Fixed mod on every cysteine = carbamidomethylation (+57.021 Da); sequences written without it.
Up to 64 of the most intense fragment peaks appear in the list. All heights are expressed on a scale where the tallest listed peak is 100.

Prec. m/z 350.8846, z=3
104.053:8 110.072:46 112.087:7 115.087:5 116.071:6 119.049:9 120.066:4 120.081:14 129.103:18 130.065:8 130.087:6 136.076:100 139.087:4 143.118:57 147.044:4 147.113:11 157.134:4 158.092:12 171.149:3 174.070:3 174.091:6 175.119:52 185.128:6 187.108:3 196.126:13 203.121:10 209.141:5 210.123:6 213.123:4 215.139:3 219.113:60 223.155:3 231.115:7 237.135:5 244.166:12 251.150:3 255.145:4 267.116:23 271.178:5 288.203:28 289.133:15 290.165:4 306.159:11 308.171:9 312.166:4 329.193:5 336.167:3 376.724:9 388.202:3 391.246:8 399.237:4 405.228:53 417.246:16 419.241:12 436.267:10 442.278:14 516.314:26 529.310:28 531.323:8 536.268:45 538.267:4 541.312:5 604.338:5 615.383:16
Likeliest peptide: KGLHVVEIR (99%)
Modified residues: none
Formula: C47H83N15O12
Error: -2.5 ppm
From protein: Small ribosomal subunit protein uS5m (MRPS5, P82675)
Location: 366-374
Protein's organism: Homo sapiens
Precursor neutral mass: 1049.632 Da
Fragment annotation: immonium H 110.072, immonium R-NH3 112.087, y(1)-NH3 158.092, y(1) 175.119, b(4)-NH3²⁺ 210.123, y(2)-NH3 271.178, y(2) 288.203, int. GLH 308.171, y(6)²⁺ 376.724, y(3)-H2O 399.237, y(3) 417.246, b(4)-NH3 419.241, b(4) 436.267, y(4) 516.314, y(5) 615.383

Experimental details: Sample origin: Homo sapiens. Recorded for this sample: material: liver tissue; method: LC-MS/MS, Q Exactive HF. Protease used: trypsin. The technique used to fragment the peptides was HCD.